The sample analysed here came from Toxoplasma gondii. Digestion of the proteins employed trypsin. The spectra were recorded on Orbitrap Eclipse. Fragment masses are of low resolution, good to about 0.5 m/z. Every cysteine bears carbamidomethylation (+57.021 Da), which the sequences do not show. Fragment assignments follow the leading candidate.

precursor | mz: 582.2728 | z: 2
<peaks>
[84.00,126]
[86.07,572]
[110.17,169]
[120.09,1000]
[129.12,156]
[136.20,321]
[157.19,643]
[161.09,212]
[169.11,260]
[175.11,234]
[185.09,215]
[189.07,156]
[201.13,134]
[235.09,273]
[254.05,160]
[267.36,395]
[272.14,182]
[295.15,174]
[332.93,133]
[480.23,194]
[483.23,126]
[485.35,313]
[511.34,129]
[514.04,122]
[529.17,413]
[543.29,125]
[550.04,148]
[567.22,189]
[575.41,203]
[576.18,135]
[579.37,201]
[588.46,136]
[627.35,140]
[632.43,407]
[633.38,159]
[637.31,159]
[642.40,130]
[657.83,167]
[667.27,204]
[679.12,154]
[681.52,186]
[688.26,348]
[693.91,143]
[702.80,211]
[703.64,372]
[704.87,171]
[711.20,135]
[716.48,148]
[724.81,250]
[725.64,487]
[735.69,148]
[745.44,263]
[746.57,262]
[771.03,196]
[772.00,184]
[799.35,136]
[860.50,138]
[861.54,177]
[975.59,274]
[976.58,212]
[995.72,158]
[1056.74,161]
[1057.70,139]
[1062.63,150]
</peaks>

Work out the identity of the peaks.
y1+ +R 175.11, y3+ +YF 485.35, y4+ +F 632.43, y5+ +L 745.44, y6+ +D 860.50, y7+ +D 975.59, y8+ +S 1062.63, b2+ +TS 189.07, y1-H2O+ 157.19, a2+ 161.09, L/I immonium 86.07, F immonium 120.09, Y immonium 136.20, y4+ 13C 633.38, y7+ 13C 976.58

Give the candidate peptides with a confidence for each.
TSDDLFYFR (confidence 99%)

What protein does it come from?
RRM domain-containing protein (TGME49_259850, S8F7E5), residues 397 to 405.

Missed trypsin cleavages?
Missed cleavages: none.

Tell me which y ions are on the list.
y1, y3, y4, y5, y6, y7 and y8.

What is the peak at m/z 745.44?
The ion at m/z 745.44 is y5+, corresponding to the last 5 residues (LFYFR), charge 1+.